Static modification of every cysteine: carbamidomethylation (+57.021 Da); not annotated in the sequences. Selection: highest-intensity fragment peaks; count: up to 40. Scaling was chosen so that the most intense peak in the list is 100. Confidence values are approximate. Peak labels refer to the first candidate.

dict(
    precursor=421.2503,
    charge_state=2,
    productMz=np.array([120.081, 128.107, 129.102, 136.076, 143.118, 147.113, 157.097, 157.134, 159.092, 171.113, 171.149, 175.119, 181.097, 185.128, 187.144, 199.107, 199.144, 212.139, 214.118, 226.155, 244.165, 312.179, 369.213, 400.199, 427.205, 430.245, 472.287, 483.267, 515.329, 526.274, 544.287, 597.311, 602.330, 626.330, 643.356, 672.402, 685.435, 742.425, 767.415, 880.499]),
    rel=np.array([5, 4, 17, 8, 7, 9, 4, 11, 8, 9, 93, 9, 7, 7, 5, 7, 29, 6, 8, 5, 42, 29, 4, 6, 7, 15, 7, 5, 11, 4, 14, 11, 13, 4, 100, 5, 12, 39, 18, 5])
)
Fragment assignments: 147.113 -> y1+ | 244.165 -> y2+ | 430.245 -> y3+ | 544.287 -> y4+ | 643.356 -> y5+ | 742.425 -> y6+ | 199.144 -> b2+ | 129.102 -> y1-H2O+ | 226.155 -> y2-H2O+ | 526.274 -> y4-H2O+ | 626.330 -> y5-NH3+ | 171.149 -> a2+ | 214.118 -> int VN | 400.199 -> int VNW | 159.092 -> W immonium
Best match: VVVNWPK
Confidence: very high
Mods: none
Elemental formula: C41H64N10O9
Precursor error: +0.3 ppm
Bond coverage: 6 of 6
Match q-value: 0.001
Neutral mass: 840.486 Da

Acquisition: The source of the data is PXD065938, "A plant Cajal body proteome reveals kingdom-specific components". Species of origin: Nicotiana benthamiana. Enzymatic digestion was performed using trypsin. Fragment peaks have been charge-reduced to 1+ wherever their charge could be determined.